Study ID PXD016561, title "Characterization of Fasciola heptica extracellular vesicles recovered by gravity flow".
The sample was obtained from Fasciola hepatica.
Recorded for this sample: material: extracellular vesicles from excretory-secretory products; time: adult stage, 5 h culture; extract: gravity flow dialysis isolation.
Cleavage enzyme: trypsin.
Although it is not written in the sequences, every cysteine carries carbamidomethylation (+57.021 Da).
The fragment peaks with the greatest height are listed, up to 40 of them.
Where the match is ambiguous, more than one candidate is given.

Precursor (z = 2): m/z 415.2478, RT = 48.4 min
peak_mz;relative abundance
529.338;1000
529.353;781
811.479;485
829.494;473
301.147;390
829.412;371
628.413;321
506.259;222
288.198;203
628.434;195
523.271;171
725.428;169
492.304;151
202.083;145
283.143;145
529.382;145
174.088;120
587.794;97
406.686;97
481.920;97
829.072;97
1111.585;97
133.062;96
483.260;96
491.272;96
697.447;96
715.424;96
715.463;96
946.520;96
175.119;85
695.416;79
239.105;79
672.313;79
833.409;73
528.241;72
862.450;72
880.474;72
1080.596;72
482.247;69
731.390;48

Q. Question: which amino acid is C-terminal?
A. Arginine, i.e. R.

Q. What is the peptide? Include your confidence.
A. NSVLQIR
Assignment confidence: fairly high

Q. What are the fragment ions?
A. 529.353 y4 | 829.494 parent | 301.147 b3 | 628.413 y5 | 288.198 y2 | 202.083 b2 | 283.143 b3-18 | 174.088 a2 | 697.447 y6-18 | 175.119 y1

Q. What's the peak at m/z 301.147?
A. m/z 301.147 is identified as b3, representing the first 3 residues (NSV), charge 1+.

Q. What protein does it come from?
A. Phospholipid scramblase (D915_004904, A0A4E0RU04), residues 234 to 240.